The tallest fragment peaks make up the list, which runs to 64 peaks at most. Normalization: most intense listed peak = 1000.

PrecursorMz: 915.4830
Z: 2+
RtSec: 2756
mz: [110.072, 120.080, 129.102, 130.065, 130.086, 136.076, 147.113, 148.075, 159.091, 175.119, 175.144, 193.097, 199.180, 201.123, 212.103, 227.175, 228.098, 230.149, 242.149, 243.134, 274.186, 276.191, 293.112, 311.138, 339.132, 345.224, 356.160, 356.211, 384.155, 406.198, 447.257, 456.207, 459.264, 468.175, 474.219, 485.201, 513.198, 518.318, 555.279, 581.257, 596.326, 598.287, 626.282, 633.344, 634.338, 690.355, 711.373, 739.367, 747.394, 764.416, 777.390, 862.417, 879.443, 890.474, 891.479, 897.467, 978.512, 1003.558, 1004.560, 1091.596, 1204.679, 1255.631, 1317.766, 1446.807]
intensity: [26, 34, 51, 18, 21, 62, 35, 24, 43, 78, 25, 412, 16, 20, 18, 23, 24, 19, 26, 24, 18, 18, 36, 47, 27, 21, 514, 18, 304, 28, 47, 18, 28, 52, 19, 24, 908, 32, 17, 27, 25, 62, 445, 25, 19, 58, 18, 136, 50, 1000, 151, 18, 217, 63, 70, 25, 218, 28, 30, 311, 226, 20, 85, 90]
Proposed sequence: [Carbamidomethyl]-YYEIILVDPAHNAVR
Estimated confidence: likely
Could also be: -
Measured neutral mass: 1828.951 Da
What each peak is:
imm H: 110.07
imm Y: 136.08
y1+: 175.12
a1+: 193.10
int(II-CO): 199.18
int(II): 227.18
int(EI): 243.13
y2+: 274.19
int(YE): 293.11
y3+: 345.22
a2+: 356.16
b2+: 384.16
int(YEI): 406.20
y4+: 459.26
a3+: 485.20
b3+: 513.20
y5+: 596.33
a4+: 598.29
b4+: 626.28
a5+: 711.37
b5+: 739.37
y7-NH3+: 747.39
y7+: 764.42
y8-NH3+: 862.42
y8+: 879.44
y9+: 978.51
y10+: 1091.60
y11+: 1204.68
y12+: 1317.77
y13+: 1446.81

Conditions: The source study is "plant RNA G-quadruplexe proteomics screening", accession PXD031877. The sample analysed here came from Arabidopsis thaliana. Sample conditions: material: 7-day-old seedling lysate. Protein digestion was performed with trypsin. Run on Q Exactive HF-X.